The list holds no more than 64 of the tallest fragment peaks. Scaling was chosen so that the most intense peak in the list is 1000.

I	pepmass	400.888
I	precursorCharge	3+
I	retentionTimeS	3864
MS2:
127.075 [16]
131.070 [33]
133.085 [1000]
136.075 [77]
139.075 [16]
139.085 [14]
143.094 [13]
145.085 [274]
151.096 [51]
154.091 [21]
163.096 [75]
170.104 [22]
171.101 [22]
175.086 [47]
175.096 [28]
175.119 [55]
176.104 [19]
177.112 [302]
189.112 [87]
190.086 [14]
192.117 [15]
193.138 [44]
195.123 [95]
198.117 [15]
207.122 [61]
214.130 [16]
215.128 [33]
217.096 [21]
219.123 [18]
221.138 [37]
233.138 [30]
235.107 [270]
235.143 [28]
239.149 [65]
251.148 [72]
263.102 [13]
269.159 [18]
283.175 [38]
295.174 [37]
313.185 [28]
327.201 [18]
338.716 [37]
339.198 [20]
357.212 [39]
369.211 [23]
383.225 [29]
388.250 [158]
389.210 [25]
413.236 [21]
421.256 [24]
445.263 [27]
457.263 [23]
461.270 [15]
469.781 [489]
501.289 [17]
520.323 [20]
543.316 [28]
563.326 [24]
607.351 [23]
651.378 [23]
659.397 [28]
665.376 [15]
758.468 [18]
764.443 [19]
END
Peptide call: DFYVRVFVR
How sure: very high, 99%
Modifications: none; Formula: C58H85N15O13; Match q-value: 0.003; Organism: Homo sapiens; Observed mass: 1199.642 Da; Order not fixed by the main ion series: F7-V8
Annotated peaks: 469.781 = y(7)++, 235.107 = a(2), 388.250 = y(6)++, 136.075 = imm Y, 175.119 = y(1), 338.716 = y(5)++, 543.316 = y(8)++, 659.397 = y(5)-NH3, 421.256 = y(3), 520.323 = y(4), 758.468 = y(6)-NH3, 461.270 = y(7)-NH3++, 263.102 = b(2)

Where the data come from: The material is from Homo sapiens. W6/32 immunoprecipitation of MHC class I from CHAPS lysates, TFA elution, split onto C18 Sep-Pak with 5/20/35/50% ACN or sequential elution, C18 desalting; nanoLC (EASY-nLC 1200, C18-AQ, 44 min) on Orbitrap Exploris 480 / Q Exactive, DDA. Recorded for this sample: strain: LP-1; material: cell line MHC class I immunopeptides; extract: sequential acetonitrile elution (mix). The peptides under study were measured in the absence of a protease digestion step. The technique used to fragment the peptides was HCD.